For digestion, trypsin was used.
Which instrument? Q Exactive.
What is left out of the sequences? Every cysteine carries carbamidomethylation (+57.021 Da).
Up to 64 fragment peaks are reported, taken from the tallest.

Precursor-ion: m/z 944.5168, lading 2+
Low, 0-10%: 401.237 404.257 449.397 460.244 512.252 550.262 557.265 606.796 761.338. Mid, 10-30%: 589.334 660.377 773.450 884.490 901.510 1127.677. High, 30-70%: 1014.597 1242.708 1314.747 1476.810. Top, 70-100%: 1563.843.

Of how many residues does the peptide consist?
Residue count: 19.

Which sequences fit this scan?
{"GGPISYADIIQLAGQSAVK": "99%"}

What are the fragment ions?
1563.84 is y15 | 1476.81 is y14 | 1014.60 is y10 | 1242.71 is y12 | 773.45 is y8 | 901.51 is y9 | 660.38 is y7 | 589.33 is y6 | 1127.68 is y11 | 884.49 is y9-17 | 404.26 is y4 | 761.34 is b8 | 557.27 is b6-18

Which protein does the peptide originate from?
Thylakoid lumenal 29 kDa protein, chloroplastic (TL29, P82281), residues 174 to 192 (other genes whose proteins hold it: 2).

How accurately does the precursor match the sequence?
That is an error of +4.7 ppm, since the calculated m/z is 944.5124.

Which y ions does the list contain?
y4, y6, y7, y8, y9, y10, y11, y12, y14 and y15.

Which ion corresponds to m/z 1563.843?
m/z 1563.843 is identified as y15, representing the last 15 residues (SYADIIQLAGQSAVK), charge 1+.